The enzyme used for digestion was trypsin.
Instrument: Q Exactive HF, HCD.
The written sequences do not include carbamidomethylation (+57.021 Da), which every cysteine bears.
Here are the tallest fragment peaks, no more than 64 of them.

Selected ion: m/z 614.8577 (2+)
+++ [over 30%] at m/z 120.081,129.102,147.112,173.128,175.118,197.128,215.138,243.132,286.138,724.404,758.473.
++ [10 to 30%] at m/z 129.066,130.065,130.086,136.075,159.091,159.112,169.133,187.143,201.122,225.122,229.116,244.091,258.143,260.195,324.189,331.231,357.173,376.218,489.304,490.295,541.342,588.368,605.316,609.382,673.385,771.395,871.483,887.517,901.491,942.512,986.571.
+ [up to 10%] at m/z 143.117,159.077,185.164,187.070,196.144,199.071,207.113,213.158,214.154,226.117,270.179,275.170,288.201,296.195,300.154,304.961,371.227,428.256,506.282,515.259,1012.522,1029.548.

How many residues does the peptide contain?
11 residues.

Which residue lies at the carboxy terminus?
Residue: lysine (K).

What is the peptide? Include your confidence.
ELVEGLVLTQK
Estimated probability: 99%

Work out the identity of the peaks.
147.112 -> y1+, 275.170 -> y2+, 376.218 -> y3+, 489.304 -> y4+, 588.368 -> y5+, 758.473 -> y7+, 887.517 -> y8+, 986.571 -> y9+, 243.132 -> b2+, 129.102 -> y1-H2O+, 130.086 -> y1-NH3+, 258.143 -> y2-NH3+, 371.227 -> y7-NH3++, 225.122 -> b2-H2O+, 324.189 -> b3-H2O+, 215.138 -> a2+, 270.179 -> GLV internal, 286.138 -> VEG internal, 300.154 -> EGL internal

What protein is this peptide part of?
T-complex protein 1 subunit delta (Cct4, P80315), residues 222 to 232.